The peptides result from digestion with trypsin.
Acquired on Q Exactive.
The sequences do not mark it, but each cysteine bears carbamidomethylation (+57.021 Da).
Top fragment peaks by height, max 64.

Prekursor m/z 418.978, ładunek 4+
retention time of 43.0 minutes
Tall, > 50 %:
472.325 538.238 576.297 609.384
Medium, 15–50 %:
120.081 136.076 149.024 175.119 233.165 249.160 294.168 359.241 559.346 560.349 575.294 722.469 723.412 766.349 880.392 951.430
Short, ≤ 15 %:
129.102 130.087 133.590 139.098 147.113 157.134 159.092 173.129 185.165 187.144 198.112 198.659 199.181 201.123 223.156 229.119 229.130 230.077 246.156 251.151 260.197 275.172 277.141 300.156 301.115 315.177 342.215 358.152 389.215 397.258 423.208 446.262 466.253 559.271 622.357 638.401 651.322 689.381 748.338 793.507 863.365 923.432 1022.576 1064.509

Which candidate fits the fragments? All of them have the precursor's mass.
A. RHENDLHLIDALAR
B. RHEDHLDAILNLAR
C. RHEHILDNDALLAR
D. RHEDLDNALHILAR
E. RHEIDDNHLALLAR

Option D.

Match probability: 99%
Fragment matches: 175.119 y1, 246.156 y2, 359.241 y3, 472.325 y4, 609.384 y5, 722.469 y6, 793.507 y7, 397.258 y7^2+, 1022.576 y9, 294.168 b2, 423.208 b3, 538.238 b4, 651.322 b5, 766.349 b6, 880.392 b7, 951.430 b8, 1064.509 b9, 229.130 y2-NH3, 342.215 y3-NH3, 277.141 b2-NH3, 748.338 b6-H2O, 863.365 b7-NH3, 923.432 a8, 201.123 internal DL-CO, 223.156 internal LH-CO, 229.119 internal DL, 230.077 internal DN, 251.151 internal LH, 301.115 internal DNA